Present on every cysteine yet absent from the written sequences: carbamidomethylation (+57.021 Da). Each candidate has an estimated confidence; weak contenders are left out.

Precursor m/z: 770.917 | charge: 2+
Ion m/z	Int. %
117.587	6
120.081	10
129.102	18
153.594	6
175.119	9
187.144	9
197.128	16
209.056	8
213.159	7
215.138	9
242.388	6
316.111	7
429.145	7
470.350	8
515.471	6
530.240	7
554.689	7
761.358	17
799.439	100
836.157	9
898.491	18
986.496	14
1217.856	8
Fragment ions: 175.119 [y1 +R], 799.439 [y7], 215.138 [b2 +IT], 530.240 [b5 +AED], 197.128 [b2-H2O], 187.144 [a2], 213.159 [int. LV]
Proposed sequence: ITAEDLVPATLNQR, 90%
Mods: none; Theoretical neutral mass: 1539.8257 Da; Explained intensity: 50%; Bonds covered: 4 of 13

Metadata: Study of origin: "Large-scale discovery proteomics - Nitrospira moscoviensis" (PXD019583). Material from Nitrospira moscoviensis was analysed. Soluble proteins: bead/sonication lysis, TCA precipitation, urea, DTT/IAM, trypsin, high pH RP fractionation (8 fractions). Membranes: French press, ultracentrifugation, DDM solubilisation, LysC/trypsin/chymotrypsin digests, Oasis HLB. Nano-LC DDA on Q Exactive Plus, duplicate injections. Conditions of this sample: run type: fraction series; strain: M-1; genome: NZ_CP011801.1; material: cells; medium: NOB mineral salts medium with nitrite; setting: membrane bioreactor, steady state; extract: soluble protein fraction, high pH reversed-phase fractionated; fraction: high pH fraction 5. The peptides result from digestion with trypsin.